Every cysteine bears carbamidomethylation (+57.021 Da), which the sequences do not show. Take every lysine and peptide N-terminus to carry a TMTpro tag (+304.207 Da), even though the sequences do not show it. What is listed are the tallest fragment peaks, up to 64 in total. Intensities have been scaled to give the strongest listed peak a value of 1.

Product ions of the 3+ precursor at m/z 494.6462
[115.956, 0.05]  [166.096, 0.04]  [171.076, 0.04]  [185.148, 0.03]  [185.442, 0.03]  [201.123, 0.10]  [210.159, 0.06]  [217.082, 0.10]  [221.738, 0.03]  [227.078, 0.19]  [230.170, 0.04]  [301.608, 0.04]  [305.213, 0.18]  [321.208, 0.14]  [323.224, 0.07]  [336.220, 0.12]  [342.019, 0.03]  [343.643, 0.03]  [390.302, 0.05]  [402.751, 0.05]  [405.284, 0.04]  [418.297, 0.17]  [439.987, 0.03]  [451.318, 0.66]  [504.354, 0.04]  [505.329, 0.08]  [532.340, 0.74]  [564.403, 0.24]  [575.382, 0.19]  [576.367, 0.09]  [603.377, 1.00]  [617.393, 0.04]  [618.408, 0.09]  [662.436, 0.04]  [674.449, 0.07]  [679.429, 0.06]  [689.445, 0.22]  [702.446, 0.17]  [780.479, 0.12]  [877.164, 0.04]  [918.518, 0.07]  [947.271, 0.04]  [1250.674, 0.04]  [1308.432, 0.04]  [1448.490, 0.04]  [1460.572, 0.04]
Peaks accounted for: 201.123 -> int. VT | 217.082 -> int. TD | 305.213 -> tag ion | 451.318 -> y1+ | 532.340 -> b2+ | 564.403 -> y2+ | 575.382 -> a3+ | 603.377 -> b3+ | 674.449 -> a4+ | 679.429 -> y3+ | 702.446 -> b4+ | 780.479 -> y4+ | 918.518 -> b6+
Leading candidate: NLAVTDIK (confidence 95%)
PTMs: only the fixed ones
Monoisotopic mass: 1480.9110 Da
Share of listed intensity explained: 63%
Precursor neutral mass: 1480.917 Da

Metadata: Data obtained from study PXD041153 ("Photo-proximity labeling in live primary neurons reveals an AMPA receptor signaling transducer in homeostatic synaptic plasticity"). The sample under study is from Rattus norvegicus. Photo-proximity labeling with antibody-conjugated flavin photocatalysts was used in live primary rat neurons to biotinylate and recover proteins near the GluA1 subunit of AMPA receptors. Enriched proteins were quantified by TMT multiplexed proteomics to find interactors, leading to a calcium sensor involved in homeostatic plasticity. Sample conditions: material: primary neurons. Proteins were proteolysed with trypsin. MS/MS acquired on Orbitrap Exploris 480. Peaks come from MaxQuant's processed lists, in which most multiply charged fragments are given as 1+.